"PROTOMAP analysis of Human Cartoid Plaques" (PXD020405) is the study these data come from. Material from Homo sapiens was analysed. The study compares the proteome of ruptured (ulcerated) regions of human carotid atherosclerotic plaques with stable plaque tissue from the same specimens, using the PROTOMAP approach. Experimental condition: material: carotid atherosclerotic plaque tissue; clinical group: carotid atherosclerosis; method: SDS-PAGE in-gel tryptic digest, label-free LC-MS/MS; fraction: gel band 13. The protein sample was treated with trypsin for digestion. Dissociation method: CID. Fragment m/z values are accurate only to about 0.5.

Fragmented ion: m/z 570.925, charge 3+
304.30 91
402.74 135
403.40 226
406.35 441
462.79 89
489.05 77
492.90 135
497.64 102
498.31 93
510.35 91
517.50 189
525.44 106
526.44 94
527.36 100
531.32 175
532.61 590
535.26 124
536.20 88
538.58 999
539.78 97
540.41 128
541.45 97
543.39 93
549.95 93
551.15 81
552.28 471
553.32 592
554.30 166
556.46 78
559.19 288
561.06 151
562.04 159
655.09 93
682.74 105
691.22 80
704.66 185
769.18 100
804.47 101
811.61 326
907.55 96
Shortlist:
1. VTEPIS[+79.9663]AESGEQVER, 80%
Annotated peaks: {"304.30": "y2", "402.74": "y7 2+", "489.05": "b9-H2O 2+", "517.50": "b10-H2O 2+", "531.32": "y4", "538.58": "precursor-H3PO4 3+", "540.41": "b5", "655.09": "b12 2+", "691.22": "y12 2+", "704.66": "b13 2+", "769.18": "b14 2+", "804.47": "y7", "907.55": "b8"}